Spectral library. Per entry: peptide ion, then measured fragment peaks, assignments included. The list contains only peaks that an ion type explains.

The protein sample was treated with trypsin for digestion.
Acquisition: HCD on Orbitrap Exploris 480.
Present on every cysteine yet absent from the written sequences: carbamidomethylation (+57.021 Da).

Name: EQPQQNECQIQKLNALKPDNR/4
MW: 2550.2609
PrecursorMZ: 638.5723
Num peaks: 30
133.043 94 immonium C(cam)
175.119 119 y1
240.098 501 b2-H2O
241.082 199 b2-NH3
251.124 134 y4^2+
258.109 331 b2
272.135 87 y2-NH3
289.162 904 y2
354.177 177 int. QPQ
501.241 999 y4
574.296 336 y19^4+
574.546 498 y19^4+ isotope
574.798 424 y19^4+ 2nd isotope
584.843 112 y10^2+
585.344 120 y10^2+ isotope
597.261 159 int. PQQNE
629.338 262 y5
648.875 114 y11^2+
684.348 93 b17^3+
705.417 98 y12^2+
742.423 171 y6
765.392 374 y19^3+
813.454 141 y7
849.458 129 y14^2+
927.498 304 y8
1026.519 133 y17-NH3^2+
1035.033 132 y17^2+
1035.530 183 y17^2+ isotope
1040.585 151 y9
1099.061 83 y18^2+
Assignment confidence: almost certain

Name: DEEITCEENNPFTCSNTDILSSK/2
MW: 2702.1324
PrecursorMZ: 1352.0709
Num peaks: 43
129.102 53 y1-H2O
130.086 37 y1-NH3
133.043 39 immonium C(cam)
147.113 88 y1
215.139 45 int. IT
217.081 44 a2
234.144 188 y2
245.076 191 b2
262.085 95 int. TC
290.080 47 int. CE
321.176 534 y3
346.124 40 a3
374.119 437 b3
391.127 81 int. TCE
419.120 50 int. CEE
434.260 399 y4
487.205 128 b4
520.169 86 int. TCEE
533.165 36 int. CEEN
547.345 150 y5
570.239 81 b5-H2O
588.250 130 b5
662.371 142 y6
730.267 93 b6-H2O
763.419 128 y7
859.315 33 b7-H2O
877.458 116 y8
964.493 282 y9
988.356 48 b8-H2O
1006.366 78 b8
1106.516 37 y10-H2O
1120.408 55 b9
1124.522 355 y10
1217.425 130 b10-NH3
1225.570 360 y11
1234.445 106 b10
1372.638 98 y12
1451.682 89 y13-H2O
1469.690 999 y13
1583.734 195 y14
1697.776 150 y15
1826.822 73 y16
1955.867 50 y17
Assignment confidence: almost certain

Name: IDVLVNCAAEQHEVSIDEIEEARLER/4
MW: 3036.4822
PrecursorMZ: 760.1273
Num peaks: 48
110.071 50 immonium H
133.043 59 immonium C(cam)
175.118 174 y1
185.164 350 int. VL-CO
187.107 99 int. VS
201.123 203 a2
213.159 332 int. VL
214.118 67 int. VN
215.102 155 int. DV
229.118 702 b2
275.080 183 int. NC
300.191 92 a3
303.111 49 int. CAA
322.695 68 y5^2+
328.186 999 b3
346.117 131 int. NCA
374.149 67 int. VNC
413.275 62 a4
417.154 80 int. NCAA
427.254 123 int. DVLV
441.270 188 b4
508.280 96 y8^2+
572.801 189 y9^2+
608.973 69 y15^3+
694.673 48 y17^3+
718.353 185 y18^3+
730.373 197 y12^2+
742.032 165 y19^3+
779.906 202 y13^2+
795.374 283 y20^3+
833.389 751 b15^2+
844.426 248 y14^2+
866.412 533 y22^3+
904.106 258 y23^3+
912.956 555 y15^2+
967.979 55 y16-H2O^2+
968.474 120 y16-NH3^2+
975.469 56 y25^3+
976.985 339 y16^2+
1032.504 71 y17-H2O^2+
1041.507 367 y17^2+
1077.025 467 y18^2+
1112.543 433 y19^2+
1144.595 72 y9
1192.558 277 y20^2+
1241.072 61 y21-NH3^2+
1249.581 246 y21^2+
1299.114 50 y22^2+
Assignment confidence: almost certain